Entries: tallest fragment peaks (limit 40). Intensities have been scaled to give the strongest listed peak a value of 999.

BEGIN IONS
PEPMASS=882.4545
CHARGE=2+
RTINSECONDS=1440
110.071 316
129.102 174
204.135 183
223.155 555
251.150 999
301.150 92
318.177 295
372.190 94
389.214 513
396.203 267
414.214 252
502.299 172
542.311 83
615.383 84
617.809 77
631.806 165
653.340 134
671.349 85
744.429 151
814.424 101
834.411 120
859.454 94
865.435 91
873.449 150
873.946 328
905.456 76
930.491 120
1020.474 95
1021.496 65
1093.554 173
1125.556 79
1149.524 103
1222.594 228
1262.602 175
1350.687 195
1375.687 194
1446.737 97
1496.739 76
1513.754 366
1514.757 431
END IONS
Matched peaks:
* 251.15 = b2
* 223.16 = a2
* 389.21 = y4
* 1514.76 = y13+i
* 1513.75 = y13
* 873.95 = prec-NH3^2
* 110.07 = H immonium
* 318.18 = y3
* 396.20 = b3-H2O
* 414.21 = b3
* 1222.59 = y11
* 1350.69 = y12
* 1375.69 = b11
* 204.14 = y2
* 1262.60 = b10
* 129.10 = y1-H2O
* 1093.55 = y10
* 502.30 = y5
* 631.81 = b10^2
* 744.43 = y7
* 873.45 = prec-H2O^2
* 653.34 = b5-H2O
* 930.49 = y9
* 834.41 = b6
* 1149.52 = b9
* 1446.74 = b12
* 1020.47 = b8
* 372.19 = y4-NH3
* 859.45 = y8
* 301.15 = y3-NH3
* 671.35 = b5
* 615.38 = y6
* 542.31 = b4
* 1496.74 = y13-NH3
* 905.46 = b7
Assignment: HLYKEYADELIANGK (secure)
PTMs: none
Elemental formula: C80H122N20O25
Calculated monoisotopic mass: 1762.8890 Da
Intensity explained: 95%
Cleavages seen: 12 of 14
Protein match: Glutamate--tRNA ligase (gltX, F0RHB1)
Order not fixed by the main ion series: H1-L2, G14-K15

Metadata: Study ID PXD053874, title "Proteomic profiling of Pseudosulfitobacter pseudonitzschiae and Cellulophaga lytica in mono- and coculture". Species listed for the study: Cellulophaga lytica and Pseudosulfitobacter pseudonitzschiae. Conditions of this sample: material: cells from agar colonies; medium: RMAR agar (1.2% agar). The protease used was trypsin. Instrument: Orbitrap Exploris 480, HCD.